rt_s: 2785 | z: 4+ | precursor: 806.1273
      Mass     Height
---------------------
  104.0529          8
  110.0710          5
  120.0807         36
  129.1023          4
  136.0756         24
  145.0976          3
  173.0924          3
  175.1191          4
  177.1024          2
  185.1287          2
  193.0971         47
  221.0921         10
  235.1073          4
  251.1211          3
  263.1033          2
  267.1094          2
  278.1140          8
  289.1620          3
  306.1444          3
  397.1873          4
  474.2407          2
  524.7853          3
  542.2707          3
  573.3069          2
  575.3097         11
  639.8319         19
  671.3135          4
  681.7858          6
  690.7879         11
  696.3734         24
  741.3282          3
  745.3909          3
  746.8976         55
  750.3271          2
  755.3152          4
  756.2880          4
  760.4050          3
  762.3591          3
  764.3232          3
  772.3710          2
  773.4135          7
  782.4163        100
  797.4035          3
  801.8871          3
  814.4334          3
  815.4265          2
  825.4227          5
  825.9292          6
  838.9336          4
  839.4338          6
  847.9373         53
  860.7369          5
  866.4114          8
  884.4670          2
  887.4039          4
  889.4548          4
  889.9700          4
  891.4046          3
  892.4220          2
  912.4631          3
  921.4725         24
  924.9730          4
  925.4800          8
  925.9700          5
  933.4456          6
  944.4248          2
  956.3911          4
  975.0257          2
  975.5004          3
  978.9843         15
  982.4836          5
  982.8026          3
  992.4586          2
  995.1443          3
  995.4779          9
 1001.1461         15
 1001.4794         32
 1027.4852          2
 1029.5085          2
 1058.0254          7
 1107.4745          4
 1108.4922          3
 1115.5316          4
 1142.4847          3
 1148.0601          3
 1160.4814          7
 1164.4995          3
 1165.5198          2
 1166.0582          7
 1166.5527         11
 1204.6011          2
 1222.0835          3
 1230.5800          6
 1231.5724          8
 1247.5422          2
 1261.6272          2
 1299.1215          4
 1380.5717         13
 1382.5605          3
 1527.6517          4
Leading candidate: GYGFTVHETDGTDFMATLETFRTAVNNAR [very high, 99%]
Formula: C140H209N39O47S
Monoisotopic mass: 3220.4884 Da
Mass error: -2.6 ppm
Cleavages seen: 21 of 28
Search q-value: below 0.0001
Protein: 2-oxoisovalerate dehydrogenase subunit alpha (Amuc_0887, B2UQI5)
Residues: 186-214
Neutral mass: 3220.480 Da
Peak annotations: 175.1191 -> y1+, 474.2407 -> y4+, 573.3069 -> y5+, 745.3909 -> y7+, 524.7853 -> y9++, 575.3097 -> y10++, 639.8319 -> y11++, 696.3734 -> y12++, 746.8976 -> y13++, 782.4163 -> y14++, 847.9373 -> y15++, 921.4725 -> y16++, 978.9843 -> y17++, 1029.5085 -> y18++, 1058.0254 -> y19++, 1115.5316 -> y20++, 1166.0582 -> y21++, 1230.5800 -> y22++, 866.4114 -> y23+++, 1001.1461 -> y27+++, 221.0921 -> b2+, 278.1140 -> b3+, 762.3591 -> b7+, 891.4046 -> b8+, 992.4586 -> b9+, 1107.4745 -> b10+, 1164.4995 -> b11+, 1380.5717 -> b13+, 690.7879 -> b13++, 1527.6517 -> b14+, 764.3232 -> b14++, 884.4670 -> y8-NH3+, 1261.6272 -> y11-NH3+, 773.4135 -> y14-H2O++, 838.9336 -> y15-H2O++, 912.4631 -> y16-H2O++, 1247.5422 -> b12-H2O+, 681.7858 -> b13-H2O++, 755.3152 -> b14-H2O++, 193.0971 -> a2+, 145.0976 -> int. AT-CO, 173.0924 -> int. AT, 235.1073 -> int. DF-CO, 263.1033 -> int. DF, 267.1094 -> int. HE, 306.1444 -> int. GFT, 104.0529 -> imm. M, 110.0710 -> imm. H, 120.0807 -> imm. F, 136.0756 -> imm. Y, 839.4338 -> y15-H2O++ 13C, 1001.4794 -> y27+++ 13C, 1166.5527 -> y21++ 13C

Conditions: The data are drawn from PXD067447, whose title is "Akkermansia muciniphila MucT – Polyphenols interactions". Material from Akkermansia muciniphila ATCC BAA-835 was analysed. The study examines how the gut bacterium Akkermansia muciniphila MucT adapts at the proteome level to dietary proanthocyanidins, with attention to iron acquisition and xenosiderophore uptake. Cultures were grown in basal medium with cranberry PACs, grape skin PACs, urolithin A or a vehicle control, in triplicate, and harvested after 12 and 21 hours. Recorded for this sample: strain: MucT (ATCC BAA-835); material: cells; medium: basal medium; treatment: vehicle control; time: 12 h. The proteins had been digested by trypsin. Data were collected with HCD fragmentation on Orbitrap Exploris 480.